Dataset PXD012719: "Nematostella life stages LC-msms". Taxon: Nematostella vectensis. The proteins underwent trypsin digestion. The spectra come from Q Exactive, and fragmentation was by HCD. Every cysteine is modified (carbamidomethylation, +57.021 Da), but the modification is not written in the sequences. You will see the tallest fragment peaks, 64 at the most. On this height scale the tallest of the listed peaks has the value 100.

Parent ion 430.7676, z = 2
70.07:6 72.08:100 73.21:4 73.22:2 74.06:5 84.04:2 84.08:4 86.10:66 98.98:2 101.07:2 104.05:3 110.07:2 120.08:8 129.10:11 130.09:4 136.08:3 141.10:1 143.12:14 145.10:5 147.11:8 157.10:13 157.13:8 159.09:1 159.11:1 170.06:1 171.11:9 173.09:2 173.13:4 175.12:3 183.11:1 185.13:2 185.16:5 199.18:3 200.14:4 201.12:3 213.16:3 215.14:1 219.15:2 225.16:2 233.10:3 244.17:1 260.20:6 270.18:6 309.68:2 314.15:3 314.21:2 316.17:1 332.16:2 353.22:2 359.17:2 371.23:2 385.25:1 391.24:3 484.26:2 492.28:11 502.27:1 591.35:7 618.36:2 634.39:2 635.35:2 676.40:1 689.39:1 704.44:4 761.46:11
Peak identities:
m/z 72.08: Imm-V
m/z 74.06: Imm-T
m/z 84.08: Imm-K-NH3
m/z 86.10: Imm-L/I
m/z 104.05: Imm-M
m/z 129.10: a2
m/z 130.09: y1-NH3
m/z 143.12: int(GL-CO)
m/z 147.11: y1
m/z 157.10: b2
m/z 171.11: int(GL)
m/z 173.13: int(VT-CO)
m/z 183.11: int(VT-H2O)
m/z 185.16: int(LV-CO)
m/z 201.12: int(VT)
m/z 213.16: int(LV)
m/z 233.10: int(TM)
m/z 260.20: y2
m/z 270.18: b3
m/z 314.15: int(VTM-H2O)
m/z 314.21: int(LVT)
m/z 332.16: int(VTM)
m/z 371.23: int(GLVT)
m/z 391.24: y3
m/z 492.28: y4
m/z 591.35: y5
m/z 704.44: y6
m/z 761.46: y7
Best match: VGLVTMIK
Certainty: near certain
Competing matches: none in contention
Mods: none
Mass error: +0.6 ppm
Explained intensity: 78%
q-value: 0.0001